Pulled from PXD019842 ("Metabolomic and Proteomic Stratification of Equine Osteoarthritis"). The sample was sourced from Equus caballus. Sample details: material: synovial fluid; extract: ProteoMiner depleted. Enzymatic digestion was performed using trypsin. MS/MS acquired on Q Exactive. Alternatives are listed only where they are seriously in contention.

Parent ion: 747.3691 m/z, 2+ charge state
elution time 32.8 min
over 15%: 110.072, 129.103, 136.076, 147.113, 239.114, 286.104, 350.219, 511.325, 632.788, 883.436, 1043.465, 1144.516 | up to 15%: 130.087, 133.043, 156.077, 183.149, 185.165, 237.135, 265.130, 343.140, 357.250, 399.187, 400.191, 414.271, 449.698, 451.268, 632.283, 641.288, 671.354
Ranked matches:
1. IVHTC(+57.02)PDC(+57.02)PGPIK, almost certain
PTMs: carbamidomethylation on C5 and carbamidomethylation on C8
Elemental formula: C64H104N18O19S2
Precursor mass error: +4.7 ppm
Share of listed intensity explained: 78%
Protein: Fetuin B (FETUB, F6RRV1)
Location: 151-163
Organism: Equus caballus
Precursor neutral mass: 1492.724 Da
Stretches of unproven order: I1-V2, P6-D7, P11-I12
Annotated peaks: 110.072 (immonium H) | 129.103 (y1-H2O) | 130.087 (y1-NH3) | 133.043 (immonium C(cam)) | 147.113 (y1) | 185.165 (a2) | 237.135 (internal VH) | 239.114 (internal HT) | 350.219 (b3) | 357.250 (y3) | 414.271 (y4) | 451.268 (b4) | 511.325 (y5) | 632.283 (y11-H2O^2) | 632.788 (y11-H2O^2 13C) | 641.288 (y11^2) | 671.354 (y6) | 883.436 (y8) | 1043.465 (y9) | 1144.516 (y10)